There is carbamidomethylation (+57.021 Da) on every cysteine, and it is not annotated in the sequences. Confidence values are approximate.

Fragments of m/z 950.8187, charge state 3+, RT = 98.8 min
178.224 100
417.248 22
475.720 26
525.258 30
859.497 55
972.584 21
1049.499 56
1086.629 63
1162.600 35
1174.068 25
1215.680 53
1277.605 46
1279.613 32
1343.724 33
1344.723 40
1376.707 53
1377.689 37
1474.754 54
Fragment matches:
- y3+, 417.25
- b8++, 475.72
- b9++, 525.26
- y6+, 859.50
- y7+, 972.58
- b9+, 1049.50
- y8+, 1086.63
- b10+, 1162.60
- y9+, 1215.68
- b11+, 1277.61
- y10+, 1343.72
- y10+ M+1, 1344.72
- b12+, 1376.71
- y11+, 1474.75
Putative peptide: HVQNQVDEVIDVMQENITK(gg)VIER
How sure: almost certain
Other contenders: nothing close
Elemental formula: C120H200N36O42S | Monoisotopic mass: 2849.4342 Da | Error: +0.0 ppm | Share of listed intensity explained: 75% | Protein match: Vesicle-associated membrane protein 4 (VAMP4, O75379) | Organism: Homo sapiens | Order not shown by the fragments: H1-E8, T18-V20, I21-R23

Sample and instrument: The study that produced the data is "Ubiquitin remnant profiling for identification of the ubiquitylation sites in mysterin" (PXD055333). Source species: Homo sapiens. Experimental condition: strain: HEK293T; material: cells; genotype: mysterin RING finger and RZ finger mutant (H4014N/H4509A) overexpression; extract: K-ε-GG ubiquitin remnant peptide enrichment. Proteins were proteolysed with trypsin. MS/MS on Orbitrap Fusion Lumos, fragmentation by HCD.